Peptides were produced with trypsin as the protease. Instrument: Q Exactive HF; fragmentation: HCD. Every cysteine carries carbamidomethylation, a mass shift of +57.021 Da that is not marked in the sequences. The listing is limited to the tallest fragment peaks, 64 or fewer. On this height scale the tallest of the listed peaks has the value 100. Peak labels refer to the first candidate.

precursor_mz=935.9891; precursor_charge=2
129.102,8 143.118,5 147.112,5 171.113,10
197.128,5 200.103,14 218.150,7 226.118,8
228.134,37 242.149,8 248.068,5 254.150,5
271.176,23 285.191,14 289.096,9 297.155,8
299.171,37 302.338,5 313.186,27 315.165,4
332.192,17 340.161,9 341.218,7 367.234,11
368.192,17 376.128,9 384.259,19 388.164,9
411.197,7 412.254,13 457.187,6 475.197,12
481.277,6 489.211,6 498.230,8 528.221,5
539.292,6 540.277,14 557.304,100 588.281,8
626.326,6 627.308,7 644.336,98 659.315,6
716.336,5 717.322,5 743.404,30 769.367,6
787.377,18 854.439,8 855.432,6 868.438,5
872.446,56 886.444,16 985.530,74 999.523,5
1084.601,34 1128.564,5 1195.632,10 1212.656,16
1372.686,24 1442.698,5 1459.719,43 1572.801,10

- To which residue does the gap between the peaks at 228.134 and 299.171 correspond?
  Gap: 71.037 | Match: alanine (A) | Residue mass: 71.037

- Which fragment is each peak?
  y1 147.112 | y2 218.150 | y3 332.192 | y5 557.304 | y6 644.336 | y7 743.404 | y8 872.446 | y9 985.530 | y10 1084.601 | y11 1212.656 | y12 1372.686 | y13 1459.719 | y14 1572.801 | b2 171.113 | b3 228.134 | b4 299.171 | b5 412.254 | b7 659.315 | b8 787.377 | b9 886.444 | b10 999.523 | b11 1128.564 | y1-H2O 129.102 | y3-NH3 315.165 | y5-NH3 540.277 | y6-H2O 626.326 | y6-NH3 627.308 | y8-H2O 854.439 | y11-NH3 1195.632 | y13-NH3 1442.698 | b6-H2O 481.277 | b8-H2O 769.367 | b9-H2O 868.438 | a2 143.118 | a4 271.176 | a5 384.259 | int AGA 200.103 | int PQ 226.118 | int GAL 242.149 | int SC 248.068 | int CQ 289.096 | int AGAL 313.186 | int PQN 340.161 | int QVI 341.218 | int SCQ 376.128 | int CQV 388.164 | int PQNA 411.197 | int SCQV 475.197 | int LSCQ 489.211

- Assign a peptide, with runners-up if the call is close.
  {"VAGALSCQVIEVSPQNAK": 0.99}

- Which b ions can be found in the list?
  b2, b3, b4, b5, b7, b8, b9, b10 and b11.

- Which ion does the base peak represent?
  The ion y5 gives the peak at m/z 557.304; it corresponds to the last 5 residues (PQNAK), charge 1+.

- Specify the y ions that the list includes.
  y1, y2, y3, y5, y6, y7, y8, y9, y10, y11, y12, y13 and y14.

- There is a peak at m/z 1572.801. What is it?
  The signal at m/z 1572.801 is annotated y14: the last 14 residues (LSCQVIEVSPQNAK), charge 1+.